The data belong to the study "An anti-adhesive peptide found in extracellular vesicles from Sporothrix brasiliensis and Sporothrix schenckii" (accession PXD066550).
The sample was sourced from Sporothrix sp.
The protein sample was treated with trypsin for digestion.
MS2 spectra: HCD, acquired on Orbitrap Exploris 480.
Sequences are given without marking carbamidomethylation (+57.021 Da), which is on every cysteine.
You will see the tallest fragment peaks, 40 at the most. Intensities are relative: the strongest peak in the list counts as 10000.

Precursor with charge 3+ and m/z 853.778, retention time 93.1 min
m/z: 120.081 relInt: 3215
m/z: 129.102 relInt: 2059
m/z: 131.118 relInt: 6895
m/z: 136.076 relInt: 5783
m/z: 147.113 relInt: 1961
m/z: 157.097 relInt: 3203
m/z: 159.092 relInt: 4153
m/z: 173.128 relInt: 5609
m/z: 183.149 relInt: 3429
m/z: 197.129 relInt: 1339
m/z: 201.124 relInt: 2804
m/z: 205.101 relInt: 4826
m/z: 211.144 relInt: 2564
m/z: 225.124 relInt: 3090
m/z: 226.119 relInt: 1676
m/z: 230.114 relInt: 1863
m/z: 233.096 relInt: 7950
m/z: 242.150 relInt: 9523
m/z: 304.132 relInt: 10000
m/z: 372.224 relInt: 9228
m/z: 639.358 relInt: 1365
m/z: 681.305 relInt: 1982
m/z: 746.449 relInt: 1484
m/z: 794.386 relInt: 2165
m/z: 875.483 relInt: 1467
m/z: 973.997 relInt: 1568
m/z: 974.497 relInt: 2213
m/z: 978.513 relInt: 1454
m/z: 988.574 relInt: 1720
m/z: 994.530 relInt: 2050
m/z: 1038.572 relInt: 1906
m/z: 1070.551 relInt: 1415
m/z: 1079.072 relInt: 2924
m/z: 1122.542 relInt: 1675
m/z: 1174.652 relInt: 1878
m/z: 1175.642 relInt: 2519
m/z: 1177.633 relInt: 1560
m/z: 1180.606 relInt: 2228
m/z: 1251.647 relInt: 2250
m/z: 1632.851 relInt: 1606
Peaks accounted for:
mz,ion
147.113,y1
746.449,y7
875.483,y8
988.574,y9
1174.652,y10
1632.851,y14
973.997,y16(2+)
1079.072,y18(2+)
233.096,b2
304.132,b3
129.102,y1-18
1070.551,y18-17(2+)
205.101,a2
159.092,imm(W)
974.497,y16(2+) M+1
Leading candidate: TMAVPIWQTDELWLEGSKDVLK [0.90]
Share of listed intensity explained: 37%
Bonds covered: 10 of 21
Source protein: Proteasome-interacting protein cic1 (CIC1, A0ABP0AXB9)
Position in protein: 315-336
Neutral mass: 2558.312 Da